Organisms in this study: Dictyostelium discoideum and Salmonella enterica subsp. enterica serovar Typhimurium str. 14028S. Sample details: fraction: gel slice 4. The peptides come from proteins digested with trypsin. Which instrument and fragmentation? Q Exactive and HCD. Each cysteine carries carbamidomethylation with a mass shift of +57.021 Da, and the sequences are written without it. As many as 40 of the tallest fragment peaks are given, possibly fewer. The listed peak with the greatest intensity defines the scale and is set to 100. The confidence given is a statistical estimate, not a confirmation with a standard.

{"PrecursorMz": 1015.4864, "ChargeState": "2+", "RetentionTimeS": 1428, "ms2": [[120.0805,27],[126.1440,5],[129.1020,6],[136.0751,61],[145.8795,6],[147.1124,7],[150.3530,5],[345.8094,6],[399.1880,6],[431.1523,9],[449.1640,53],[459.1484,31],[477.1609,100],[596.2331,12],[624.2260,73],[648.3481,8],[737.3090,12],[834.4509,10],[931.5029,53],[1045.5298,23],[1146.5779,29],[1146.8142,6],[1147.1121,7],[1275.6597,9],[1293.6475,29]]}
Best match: (-17.03)-QDSYFLFTNPSVDLTTAK (confidence 0.90)
PTMs: cyclisation to pyroglutamate on the N-terminus
Molecular formula: C93H136N20O31
Calculated monoisotopic mass: 2028.9680 Da
Mass error: -4.8 ppm
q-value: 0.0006
Protein match: Phosphatidylinositol-3-phosphatase SAC1 (sac1, Q55AW9)
Neutral mass: 2028.958 Da
Labelled peaks: y1 (147.1124); y6 (648.3481); y8 (834.4509); y9 (931.5029); y10 (1045.5298); y11 (1146.5779); y12 (1293.6475); b4 (477.1609); b5 (624.2260); b6 (737.3090); y1-H2O (129.1020); y12-H2O (1275.6597); b4-H2O (459.1484); a4 (449.1640); a5 (596.2331); PSVD internal (399.1880); imm(F) (120.0805); imm(Y) (136.0751)